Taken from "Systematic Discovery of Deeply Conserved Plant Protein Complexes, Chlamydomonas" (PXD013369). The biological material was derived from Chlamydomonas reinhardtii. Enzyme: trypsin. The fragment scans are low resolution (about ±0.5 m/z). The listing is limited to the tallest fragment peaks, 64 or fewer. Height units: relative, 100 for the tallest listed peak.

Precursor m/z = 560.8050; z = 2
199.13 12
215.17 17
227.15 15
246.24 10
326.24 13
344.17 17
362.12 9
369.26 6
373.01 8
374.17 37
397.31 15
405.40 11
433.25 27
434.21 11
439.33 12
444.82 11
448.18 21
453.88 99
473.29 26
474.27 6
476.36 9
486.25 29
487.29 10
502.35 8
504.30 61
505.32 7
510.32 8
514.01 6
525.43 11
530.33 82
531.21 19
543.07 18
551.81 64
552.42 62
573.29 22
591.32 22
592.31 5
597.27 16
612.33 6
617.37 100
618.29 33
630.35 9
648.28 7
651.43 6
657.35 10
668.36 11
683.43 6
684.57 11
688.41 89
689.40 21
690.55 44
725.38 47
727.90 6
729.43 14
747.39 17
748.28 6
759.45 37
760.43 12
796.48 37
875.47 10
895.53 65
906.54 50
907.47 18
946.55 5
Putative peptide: LTFAASGVQAR
Posterior probability: 99%
Close rivals: n/a
Mods: none; Calculated mass: 1119.6037 Da; Precursor error: -7.3 ppm; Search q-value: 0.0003; Precursor neutral mass: 1119.595 Da; Order not fixed by the main ion series: L1-T2
Fragment matches: 617.37 y6, 453.88 y9++, 688.41 y7, 530.33 y5, 551.81 precursor-H2O++, 504.30 b5, 906.54 y9, 759.45 y8, 374.17 y3, 618.29 y6 isotope, 486.25 b5-H2O, 433.25 b4, 473.29 y4, 573.29 b6-H2O, 591.32 b6, 689.40 y7 isotope, 531.21 y5 isotope, 907.47 y9 isotope, 747.39 b8, 215.17 b2, 344.17 b3-H2O, 729.43 b8-H2O, 760.43 y8 isotope, 434.21 b4 isotope, 246.24 y2, 487.29 b5-H2O isotope, 875.47 b9, 362.12 b3, 630.35 b7-H2O, 505.32 b5 isotope, 648.28 b7, 748.28 b8 isotope, 474.27 y4 isotope, 592.31 b6 isotope, 946.55 b10